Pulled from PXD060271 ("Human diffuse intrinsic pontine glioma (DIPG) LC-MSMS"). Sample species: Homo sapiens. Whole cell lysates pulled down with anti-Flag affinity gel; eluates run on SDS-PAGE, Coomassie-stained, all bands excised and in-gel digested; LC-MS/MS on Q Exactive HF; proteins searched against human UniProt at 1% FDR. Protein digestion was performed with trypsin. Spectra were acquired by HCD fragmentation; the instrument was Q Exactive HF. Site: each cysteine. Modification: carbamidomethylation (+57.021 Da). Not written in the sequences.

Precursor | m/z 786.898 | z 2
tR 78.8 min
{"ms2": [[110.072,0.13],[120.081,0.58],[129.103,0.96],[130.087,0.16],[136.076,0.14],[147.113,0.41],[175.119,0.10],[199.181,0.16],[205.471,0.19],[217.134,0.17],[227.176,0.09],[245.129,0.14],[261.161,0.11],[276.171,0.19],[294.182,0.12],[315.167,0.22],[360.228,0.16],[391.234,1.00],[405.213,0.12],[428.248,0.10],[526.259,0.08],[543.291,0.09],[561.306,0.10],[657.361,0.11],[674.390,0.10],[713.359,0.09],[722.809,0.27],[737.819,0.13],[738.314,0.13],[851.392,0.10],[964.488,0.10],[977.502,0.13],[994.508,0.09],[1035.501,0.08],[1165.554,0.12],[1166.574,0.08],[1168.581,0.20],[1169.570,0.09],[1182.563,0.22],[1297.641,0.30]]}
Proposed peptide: FKEANNFLW(+31.99)PFK
Chance of being right: 90%
Mods: dioxidation on W9
Elemental formula: C77H105N17O19
Calculated mass: 1571.7773 Da
Bonds covered: 7 of 11
Protein: Large ribosomal subunit protein uL30 (RPL7, P18124)
Residues: 201-212
Taxon: Homo sapiens
Precursor neutral mass: 1571.781 Da
Residues whose order the peaks leave open: A4-L8
Fragment assignments: {"imm F": 120.081, "y_1-H2O": 129.103, "y_1-NH3": 130.087, "y_1": 147.113, "internal PF-CO": 217.134, "internal PF": 245.129, "internal FL": 261.161, "b_2": 276.171, "y_2": 294.182, "y_3": 391.234, "b_3": 405.213, "y_11²⁺": 713.359, "b_8": 964.488, "y_9": 1168.581, "b_9": 1182.563}